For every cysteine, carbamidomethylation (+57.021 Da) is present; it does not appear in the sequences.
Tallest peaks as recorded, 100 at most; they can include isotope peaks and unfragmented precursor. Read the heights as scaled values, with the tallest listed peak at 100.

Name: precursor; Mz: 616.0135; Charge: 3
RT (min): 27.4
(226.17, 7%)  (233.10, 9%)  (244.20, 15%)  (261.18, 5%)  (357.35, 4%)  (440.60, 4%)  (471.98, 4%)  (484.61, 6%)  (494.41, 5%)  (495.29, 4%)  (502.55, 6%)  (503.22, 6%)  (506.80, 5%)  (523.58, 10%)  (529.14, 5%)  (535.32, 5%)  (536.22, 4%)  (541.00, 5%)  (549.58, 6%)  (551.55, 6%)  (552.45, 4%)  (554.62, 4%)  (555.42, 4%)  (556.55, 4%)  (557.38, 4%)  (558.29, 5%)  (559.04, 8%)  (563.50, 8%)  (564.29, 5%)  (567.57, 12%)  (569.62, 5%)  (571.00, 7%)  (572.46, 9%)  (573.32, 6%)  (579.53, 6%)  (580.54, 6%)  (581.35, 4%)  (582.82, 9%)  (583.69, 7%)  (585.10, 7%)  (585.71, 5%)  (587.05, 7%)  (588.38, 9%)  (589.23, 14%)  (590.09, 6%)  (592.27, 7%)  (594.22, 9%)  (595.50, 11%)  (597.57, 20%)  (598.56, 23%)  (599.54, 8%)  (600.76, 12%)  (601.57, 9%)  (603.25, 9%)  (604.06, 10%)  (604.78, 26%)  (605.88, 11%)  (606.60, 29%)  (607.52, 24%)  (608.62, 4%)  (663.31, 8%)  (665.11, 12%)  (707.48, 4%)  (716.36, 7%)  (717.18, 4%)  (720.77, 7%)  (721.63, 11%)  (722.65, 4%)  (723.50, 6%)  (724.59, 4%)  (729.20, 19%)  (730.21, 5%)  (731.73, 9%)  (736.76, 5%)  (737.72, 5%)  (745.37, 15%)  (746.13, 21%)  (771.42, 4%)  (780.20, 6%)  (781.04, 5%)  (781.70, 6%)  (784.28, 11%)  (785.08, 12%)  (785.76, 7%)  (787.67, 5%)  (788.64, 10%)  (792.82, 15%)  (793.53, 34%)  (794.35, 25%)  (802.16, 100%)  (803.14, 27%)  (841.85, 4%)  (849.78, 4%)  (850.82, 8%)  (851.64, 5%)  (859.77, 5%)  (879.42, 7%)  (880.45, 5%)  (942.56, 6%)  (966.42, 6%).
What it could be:
  FLEKKYASSANLHLPK | 99%
Mass error: +2.1 ppm; Intensity explained: 22%; Cleavages seen: 7 of 15; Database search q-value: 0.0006; From protein: Alpha-1-antiproteinase (SERPINA1, P34955); Protein's organism: Bos taurus; Precursor neutral mass: 1845.019 Da; Residues the ladder does not order: F1-L2, K5-A10, N11-L12, P15-K16
Ion assignments:
- 244.20: y2
- 357.35: y3
- 494.41: y4
- 721.63: y6
- 665.11: y12^2
- 729.20: y13^2
- 793.53: y14^2
- 563.50: b10^2
- 802.16: b14^2
- 722.65: y6 isotope

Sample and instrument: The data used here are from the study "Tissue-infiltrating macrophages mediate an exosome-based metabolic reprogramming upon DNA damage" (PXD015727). The origin of the sample is Mus musculus. Sample conditions: run type: fraction series; material: bone marrow-derived macrophage conditioned medium; medium: serum-free medium; time: 24 hours culture; extract: SDS-PAGE gel slices, in-gel trypsin digest. The digestion used trypsin. Measurements were performed with LTQ Orbitrap as the instrument. Low-resolution MS/MS; allow 0.5 m/z on fragment masses.